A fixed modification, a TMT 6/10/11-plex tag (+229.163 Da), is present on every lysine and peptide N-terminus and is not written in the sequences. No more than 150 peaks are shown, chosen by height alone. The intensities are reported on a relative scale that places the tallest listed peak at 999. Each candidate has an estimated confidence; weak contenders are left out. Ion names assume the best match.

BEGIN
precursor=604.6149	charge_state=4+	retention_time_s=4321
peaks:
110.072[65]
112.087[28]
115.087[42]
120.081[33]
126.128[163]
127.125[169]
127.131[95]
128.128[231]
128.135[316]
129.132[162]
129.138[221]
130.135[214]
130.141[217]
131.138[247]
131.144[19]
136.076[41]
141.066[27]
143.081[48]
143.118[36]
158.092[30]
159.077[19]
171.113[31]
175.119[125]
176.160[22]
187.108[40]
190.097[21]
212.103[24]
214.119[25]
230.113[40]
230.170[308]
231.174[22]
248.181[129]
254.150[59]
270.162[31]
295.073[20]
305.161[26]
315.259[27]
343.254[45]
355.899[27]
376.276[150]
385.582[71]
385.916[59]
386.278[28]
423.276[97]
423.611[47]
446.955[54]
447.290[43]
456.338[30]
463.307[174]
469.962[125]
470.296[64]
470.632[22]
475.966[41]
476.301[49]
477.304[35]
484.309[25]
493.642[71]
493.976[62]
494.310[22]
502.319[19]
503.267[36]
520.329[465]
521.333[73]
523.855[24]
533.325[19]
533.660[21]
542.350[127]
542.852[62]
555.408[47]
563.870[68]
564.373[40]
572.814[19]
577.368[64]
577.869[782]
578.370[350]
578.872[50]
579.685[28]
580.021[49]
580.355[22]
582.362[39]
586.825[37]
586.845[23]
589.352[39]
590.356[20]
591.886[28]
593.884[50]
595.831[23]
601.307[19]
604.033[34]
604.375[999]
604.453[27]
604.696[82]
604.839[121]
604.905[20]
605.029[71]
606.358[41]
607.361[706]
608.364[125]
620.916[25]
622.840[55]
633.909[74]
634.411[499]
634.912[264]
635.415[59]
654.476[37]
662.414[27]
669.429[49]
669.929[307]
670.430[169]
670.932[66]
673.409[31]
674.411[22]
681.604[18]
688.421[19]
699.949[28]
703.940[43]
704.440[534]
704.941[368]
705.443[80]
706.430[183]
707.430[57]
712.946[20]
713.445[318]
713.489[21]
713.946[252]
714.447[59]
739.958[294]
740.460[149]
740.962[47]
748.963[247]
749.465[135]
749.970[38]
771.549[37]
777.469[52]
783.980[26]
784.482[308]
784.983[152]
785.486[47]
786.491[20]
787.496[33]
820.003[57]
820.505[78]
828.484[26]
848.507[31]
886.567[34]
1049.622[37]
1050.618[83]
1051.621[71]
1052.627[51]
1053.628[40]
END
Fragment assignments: 376.276 y1+ +K; 463.307 y2+ +S; 520.329 y3+ +G; 607.361 y4+ +S; 706.430 y5+ +V; 777.469 y6+ +A; 848.507 y7+ +A; 771.549 b3+ +AKI; 386.278 b3++; 542.350 b7++; 577.869 b8++ +A; 634.411 b9++ +L; 669.929 b10++ +A; 713.445 b11++ +S; 748.963 b12++ +A; 784.482 b13++ +A; 820.003 b14++ +A; 502.319 y3-H2O+; 589.352 y4-H2O+; 688.421 y5-H2O+; 1049.622 y19-NH3++; 704.440 b11-H2O++; 739.958 b12-H2O++; 115.087 AA-CO internal; 141.066 GT-H2O internal; 143.081 AA internal; 143.118 AV-CO internal; 159.077 GT internal; 171.113 AV internal; 187.108 VS internal; 212.103 TGA-H2O internal; 214.119 AAA internal; 230.113 TGA internal; 230.170 intact tag; 126.128 reporter; 127.125 reporter; 127.131 reporter; 128.128 reporter; 128.135 reporter; 129.132 reporter; 129.138 reporter; 130.135 reporter; 130.141 reporter; 131.138 reporter; 131.144 reporter; 231.174 intact tag isotope; 521.333 y3+ isotope; 542.852 b7++ isotope; 578.370 b8++ isotope; 578.872 b8++ 2nd isotope; 590.356 y4-H2O+ isotope; 608.364 y4+ isotope; 634.912 b9++ isotope; 635.415 b9++ 2nd isotope; 670.430 b10++ isotope; 670.932 b10++ 2nd isotope; 704.941 b11-H2O++ isotope; 705.443 b11-H2O++ 2nd isotope; 707.430 y5+ isotope; 713.946 b11++ isotope; 714.447 b11++ 2nd isotope; 740.460 b12-H2O++ isotope; 740.962 b12-H2O++ 2nd isotope; 749.465 b12++ isotope; 749.970 b12++ 2nd isotope; 784.983 b13++ isotope; 785.486 b13++ 2nd isotope; 820.505 b14++ isotope
Candidate peptides:
* AKIPGTGALASAAAAVSGSK | very strong, 99%
Mass error: -6.6 ppm
Intensity explained: 70%
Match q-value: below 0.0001
Protein match: Reticulon (RTN2, F6UMT3)
Residues: 519-538
Species: Equus caballus
Order not shown by the fragments: A1-I3, P4-G7

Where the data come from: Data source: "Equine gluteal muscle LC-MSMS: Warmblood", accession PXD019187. The sample was prepared from Equus caballus. Sample conditions: strain: Warmblood; material: gluteus medius muscle; mixed groups: myofibrillar myopathy and control horses in one TMT10 set; extract: RIPA buffer protein extract, tryptic peptides. Protease: trypsin. Instrument used: Q Exactive HF.